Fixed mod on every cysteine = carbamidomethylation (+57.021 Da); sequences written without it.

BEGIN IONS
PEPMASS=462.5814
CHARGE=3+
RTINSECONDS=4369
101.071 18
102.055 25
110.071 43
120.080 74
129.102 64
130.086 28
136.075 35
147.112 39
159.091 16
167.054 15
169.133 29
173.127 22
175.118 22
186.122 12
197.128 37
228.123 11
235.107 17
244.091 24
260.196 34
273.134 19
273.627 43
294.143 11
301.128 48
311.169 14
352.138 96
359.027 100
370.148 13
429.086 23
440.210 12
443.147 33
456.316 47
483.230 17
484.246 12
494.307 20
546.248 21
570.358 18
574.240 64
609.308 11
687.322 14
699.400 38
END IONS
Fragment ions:
102.06 → E immonium
110.07 → H immonium
129.10 → y(1)-H2O
130.09 → y(1)-NH3
136.08 → Y immonium
147.11 → y(1)
260.20 → y(2)
273.13 → a(2)
301.13 → b(2)
311.17 → int(NPV)
440.21 → int(ENPV)
443.15 → b(3)-H2O
456.32 → y(4)
546.25 → a(4)
570.36 → y(5)
574.24 → b(4)
687.32 → b(5)
699.40 → y(6)
Proposed peptide: HYCIIENPVLK - 99%
Modified residues: only the fixed ones; Molecular formula: C63H100N16O17S; Calculated monoisotopic mass: 1384.7173 Da; Error: +3.6 ppm; Matched intensity: 48%; Backbone bonds with an ion: 7 of 10; Observed mass: 1384.722 Da; Residues whose order the peaks leave open: H1-Y2, C3-I4, P8-V9

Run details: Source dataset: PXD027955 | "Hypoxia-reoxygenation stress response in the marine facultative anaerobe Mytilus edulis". Taxon: Mytilus edulis. Sample details: material: digestive gland mitochondria; extract: phosphoprotein enrichment; treatment: normoxic control. Cleavage enzyme: trypsin. Tandem mass spectra were obtained on Q Exactive.